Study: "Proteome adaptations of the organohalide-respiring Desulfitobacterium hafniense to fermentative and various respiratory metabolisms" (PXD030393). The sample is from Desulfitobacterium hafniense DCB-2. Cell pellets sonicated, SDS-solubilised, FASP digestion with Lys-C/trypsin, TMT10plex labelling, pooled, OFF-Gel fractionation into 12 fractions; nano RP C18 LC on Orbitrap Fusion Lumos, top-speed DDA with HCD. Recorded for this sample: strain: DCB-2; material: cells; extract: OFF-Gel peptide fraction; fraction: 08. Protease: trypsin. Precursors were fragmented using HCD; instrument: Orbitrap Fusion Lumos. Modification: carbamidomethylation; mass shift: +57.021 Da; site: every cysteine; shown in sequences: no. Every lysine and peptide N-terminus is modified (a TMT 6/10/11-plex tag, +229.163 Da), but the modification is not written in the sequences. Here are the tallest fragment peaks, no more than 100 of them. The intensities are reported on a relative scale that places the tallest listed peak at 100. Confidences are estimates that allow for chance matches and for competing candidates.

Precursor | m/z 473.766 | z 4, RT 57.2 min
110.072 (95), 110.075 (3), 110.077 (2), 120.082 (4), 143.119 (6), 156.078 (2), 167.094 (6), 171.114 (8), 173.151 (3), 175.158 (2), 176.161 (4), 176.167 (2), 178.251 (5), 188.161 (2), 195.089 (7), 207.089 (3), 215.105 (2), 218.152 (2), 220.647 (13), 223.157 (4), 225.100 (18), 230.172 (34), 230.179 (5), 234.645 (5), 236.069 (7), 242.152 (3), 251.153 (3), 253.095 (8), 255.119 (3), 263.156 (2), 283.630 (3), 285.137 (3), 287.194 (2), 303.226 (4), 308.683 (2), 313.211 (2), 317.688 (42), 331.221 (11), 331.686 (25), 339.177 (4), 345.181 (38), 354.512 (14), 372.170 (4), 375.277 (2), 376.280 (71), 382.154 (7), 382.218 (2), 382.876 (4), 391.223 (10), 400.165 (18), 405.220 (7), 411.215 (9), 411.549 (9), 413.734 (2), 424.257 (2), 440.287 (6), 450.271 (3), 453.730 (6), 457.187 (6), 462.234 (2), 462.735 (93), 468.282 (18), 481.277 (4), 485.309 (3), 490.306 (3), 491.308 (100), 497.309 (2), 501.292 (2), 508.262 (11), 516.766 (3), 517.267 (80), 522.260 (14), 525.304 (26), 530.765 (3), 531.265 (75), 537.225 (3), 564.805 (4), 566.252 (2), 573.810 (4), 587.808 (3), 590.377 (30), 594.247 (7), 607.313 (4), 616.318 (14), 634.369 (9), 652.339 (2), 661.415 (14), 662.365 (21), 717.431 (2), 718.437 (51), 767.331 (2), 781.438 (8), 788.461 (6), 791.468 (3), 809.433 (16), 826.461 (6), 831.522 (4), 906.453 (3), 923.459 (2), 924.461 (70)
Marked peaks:
* 376.28 = y_1+ +K
* 491.31 = y_2+ +D
* 590.38 = y_3+ +V
* 661.42 = y_4+ +A
* 718.44 = y_5+ +G
* 831.52 = y_6+ +I
* 331.22 = b_1+ +T
* 468.28 = b_2+ +H
* 234.65 = b_2++
* 525.30 = b_3+ +G
* 263.16 = b_3++
* 662.37 = b_4+ +H
* 331.69 = b_4++
* 809.43 = b_5+ +F
* 405.22 = b_5++
* 924.46 = b_6+ +D
* 462.74 = b_6++
* 531.27 = b_7++ +H
* 354.51 = b_7+++
* 587.81 = b_8++ +I
* 616.32 = b_9++ +G
* 411.22 = b_9+++
* 450.27 = b_2-H2O+
* 906.45 = b_6-H2O+
* 453.73 = b_6-H2O++
* 522.26 = b_7-H2O++
* 607.31 = b_9-H2O++
* 303.23 = a_1+
* 440.29 = a_2+
* 497.31 = a_3+
* 634.37 = a_4+
* 781.44 = a_5+
* 143.12 = int(IG-CO)
* 167.09 = int(HG-CO)
* 171.11 = int(IG)
* 195.09 = int(HG)
* 215.11 = int(VD)
* 223.16 = int(HI-CO)
* 225.10 = int(DH-CO)
* 242.15 = int(IGA)
* 251.15 = int(HI)
* 253.10 = int(DH)
* 285.14 = int(HF)
* 400.17 = int(HFD)
* 457.19 = int(GHFD)
* 537.23 = int(HFDH)
* 110.07 = H immonium
* 120.08 = F immonium
* 230.17 = tag ion
* 411.55 = b_9+++ isotope
Top candidate: THGHFDHIGAVDK
Confidence in the match: near certain
Lower-ranked matches: none in contention
Mods: only the fixed ones
Molecular formula: C79[13C]8H132N22[15N]2O23
Calculated mass: 1891.0106 Da
Backbone bonds with an ion: 12 of 12
From protein: Beta-lactamase domain protein (Dhaf_3607, B8FQT7)
Protein positions: 54-66
Protein's organism: Desulfitobacterium hafniense
Measured neutral mass: 1891.035 Da
Peptide ends: one end was not made by the enzyme
Residues whose order the peaks leave open: none